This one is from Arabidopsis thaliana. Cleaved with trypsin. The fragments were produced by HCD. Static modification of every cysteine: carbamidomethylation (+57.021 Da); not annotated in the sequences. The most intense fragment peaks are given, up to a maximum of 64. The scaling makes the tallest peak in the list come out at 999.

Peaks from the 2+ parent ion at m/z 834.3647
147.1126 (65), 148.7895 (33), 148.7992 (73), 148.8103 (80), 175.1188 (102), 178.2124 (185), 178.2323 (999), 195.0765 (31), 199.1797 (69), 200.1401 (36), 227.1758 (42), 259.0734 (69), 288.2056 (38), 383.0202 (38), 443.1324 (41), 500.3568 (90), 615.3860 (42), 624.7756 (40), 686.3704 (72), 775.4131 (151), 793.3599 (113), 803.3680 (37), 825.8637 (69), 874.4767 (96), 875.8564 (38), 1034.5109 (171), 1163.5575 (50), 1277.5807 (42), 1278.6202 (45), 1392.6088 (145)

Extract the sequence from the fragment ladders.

Neutral mass 1666.715 Da (precursor m/z 834.3647, 2+).

In the y series, reading runs from the C-terminus and begins at water plus a proton (19.018):
y1 175.1188: +156.1010 = R
y? 500.3568: +325.2380 = a gap, left open
y? 615.3860: +115.0292 = D
y? 775.4131: +160.0271 = C(+57.02)
y? 874.4767: +99.0636 = V
y? 1034.5109: +160.0342 = C(+57.02)
y? 1163.5575: +129.0466 = E
y? 1277.5807: +114.0232 = N
y? 1392.6088: +115.0281 = D
Remainder from the last y ion to MH+: 275.11 = perhaps F + Q, or K + M(+15.99), or M(+15.99) + Q (order unknown)

What the steps support is [275.11 Da]DNECVCD[325.2380 Da]R; they leave the rest open.

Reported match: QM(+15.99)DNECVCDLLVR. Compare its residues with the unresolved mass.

Gap 275.11 -> QM(+15.99) (275.094)
Gap 325.2380 -> LLV (325.237)
Its calculated mass is 1666.711 Da, and the precursor gives 1666.715.

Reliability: almost certain
What each peak is:
* 175.1188 = y1 +R
* 500.3568 = y4 +LLV
* 615.3860 = y5 +D
* 775.4131 = y6 +C
* 874.4767 = y7 +V
* 1034.5109 = y8 +C
* 1163.5575 = y9 +E
* 1277.5807 = y10 +N
* 1392.6088 = y11 +D
* 259.0734 = b2-NH3
* 825.8637 = precursor-NH3²⁺